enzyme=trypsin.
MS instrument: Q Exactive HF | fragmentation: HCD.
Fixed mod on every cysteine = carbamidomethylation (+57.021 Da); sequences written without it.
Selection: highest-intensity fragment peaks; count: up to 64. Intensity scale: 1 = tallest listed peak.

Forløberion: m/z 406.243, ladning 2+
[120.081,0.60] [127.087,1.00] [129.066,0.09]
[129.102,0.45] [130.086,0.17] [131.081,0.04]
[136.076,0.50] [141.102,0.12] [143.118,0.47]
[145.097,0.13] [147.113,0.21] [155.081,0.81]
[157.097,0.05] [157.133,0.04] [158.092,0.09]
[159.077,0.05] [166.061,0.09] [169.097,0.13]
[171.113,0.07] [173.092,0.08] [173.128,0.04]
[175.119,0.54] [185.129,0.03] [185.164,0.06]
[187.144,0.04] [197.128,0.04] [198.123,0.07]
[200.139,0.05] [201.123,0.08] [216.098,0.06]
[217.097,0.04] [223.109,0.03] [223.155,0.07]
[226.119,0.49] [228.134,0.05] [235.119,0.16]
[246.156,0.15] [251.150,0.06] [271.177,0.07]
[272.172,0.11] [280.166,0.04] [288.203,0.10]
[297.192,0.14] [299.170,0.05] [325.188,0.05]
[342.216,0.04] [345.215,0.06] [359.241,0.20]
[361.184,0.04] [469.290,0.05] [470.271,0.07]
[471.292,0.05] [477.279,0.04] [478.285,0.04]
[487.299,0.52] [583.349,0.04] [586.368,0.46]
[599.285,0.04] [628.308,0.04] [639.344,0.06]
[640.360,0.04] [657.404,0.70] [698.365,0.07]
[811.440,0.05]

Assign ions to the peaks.
175.119 [y1], 288.203 [y2], 359.241 [y3], 487.299 [y4], 586.368 [y5], 657.404 [y6], 155.081 [b2], 226.119 [b3], 325.188 [b4], 158.092 [y1-NH3], 271.177 [y2-NH3], 342.216 [y3-NH3], 469.290 [y4-H2O], 470.271 [y4-NH3], 127.087 [a2], 198.123 [a3], 297.192 [a4], 141.102 [PA-CO internal], 143.118 [AV-CO internal], 157.133 [AL-CO internal], 169.097 [PA internal], 171.113 [AV internal], 185.129 [AL internal], 200.139 [VQ-CO internal], 228.134 [VQ internal], 299.170 [AVQ internal]

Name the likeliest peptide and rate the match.
GPAVQALR
Reliability: very high

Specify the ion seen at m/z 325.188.
The annotation at m/z 325.188 is b4, which stands for the first 4 residues (GPAV), charge 1+.